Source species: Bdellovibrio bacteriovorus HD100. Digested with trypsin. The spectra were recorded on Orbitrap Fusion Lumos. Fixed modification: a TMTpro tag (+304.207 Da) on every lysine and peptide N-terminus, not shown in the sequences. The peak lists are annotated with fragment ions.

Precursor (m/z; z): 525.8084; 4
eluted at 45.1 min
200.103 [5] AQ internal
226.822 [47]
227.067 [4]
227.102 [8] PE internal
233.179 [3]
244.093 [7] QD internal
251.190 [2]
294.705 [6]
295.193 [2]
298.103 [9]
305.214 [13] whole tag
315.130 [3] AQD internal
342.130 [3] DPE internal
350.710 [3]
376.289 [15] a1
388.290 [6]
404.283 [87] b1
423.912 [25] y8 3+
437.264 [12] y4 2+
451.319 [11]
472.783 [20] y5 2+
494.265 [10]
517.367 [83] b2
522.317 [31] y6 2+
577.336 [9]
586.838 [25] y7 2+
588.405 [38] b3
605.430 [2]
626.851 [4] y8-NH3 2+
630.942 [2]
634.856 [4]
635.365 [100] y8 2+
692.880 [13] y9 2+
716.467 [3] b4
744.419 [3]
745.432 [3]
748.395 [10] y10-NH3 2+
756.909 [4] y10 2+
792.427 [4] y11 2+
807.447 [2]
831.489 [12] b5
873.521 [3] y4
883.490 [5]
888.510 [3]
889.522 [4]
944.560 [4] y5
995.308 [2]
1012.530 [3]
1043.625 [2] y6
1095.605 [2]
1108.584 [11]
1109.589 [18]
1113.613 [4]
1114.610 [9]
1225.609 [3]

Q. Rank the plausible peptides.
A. VIAQDPEVAHKER
Reliability: 0.99
Other candidates: n/a

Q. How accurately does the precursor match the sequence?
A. Theoretical m/z 525.8069; mass error +2.9 ppm.